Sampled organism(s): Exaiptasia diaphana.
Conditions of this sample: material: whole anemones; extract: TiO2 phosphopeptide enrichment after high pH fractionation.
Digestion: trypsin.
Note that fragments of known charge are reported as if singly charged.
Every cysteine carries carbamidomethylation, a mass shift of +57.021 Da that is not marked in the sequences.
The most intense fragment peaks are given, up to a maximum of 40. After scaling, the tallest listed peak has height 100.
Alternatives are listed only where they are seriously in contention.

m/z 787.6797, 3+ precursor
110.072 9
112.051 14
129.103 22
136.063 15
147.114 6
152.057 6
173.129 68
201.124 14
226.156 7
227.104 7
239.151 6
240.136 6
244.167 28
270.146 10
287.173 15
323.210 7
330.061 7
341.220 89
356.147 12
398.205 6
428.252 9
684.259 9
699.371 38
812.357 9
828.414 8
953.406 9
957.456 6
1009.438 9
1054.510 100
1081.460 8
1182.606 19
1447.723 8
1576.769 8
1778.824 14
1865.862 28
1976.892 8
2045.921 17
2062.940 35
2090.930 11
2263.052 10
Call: SIS[Phospho]QSSDEHQKPEEPSSSPPK
How sure: 70%
Also possible: SISQS[Phospho]SDEHQKPEEPSSSPPK, 15%; SISQSS[Phospho]DEHQKPEEPSSSPPK, 10%
Protein: Rhodanese domain-containing protein (A0A913Y0Y3)
Position in protein: 341-361
Species: Exaiptasia diaphana
Peaks accounted for (top candidate):
m/z 110.072: imm H
m/z 129.103: y1-H2O
m/z 147.114: y1
m/z 173.129: a2
m/z 201.124: b2
m/z 226.156: y2-H2O
m/z 227.104: int PE
m/z 244.167: y2
m/z 270.146: b3-H3PO4
m/z 323.210: y3-H2O
m/z 341.220: y3
m/z 356.147: int PEE
m/z 398.205: b4-H3PO4
m/z 428.252: y4
m/z 699.371: y7
m/z 828.414: y8
m/z 953.406: b9-H3PO4
m/z 957.456: y9
m/z 1054.510: y10
m/z 1081.460: b10-H3PO4
m/z 1182.606: y11
m/z 1447.723: y13
m/z 1576.769: y14
m/z 1778.824: y16
m/z 1865.862: y17
m/z 1976.892: y18-NH3
m/z 2062.940: y19-H3PO4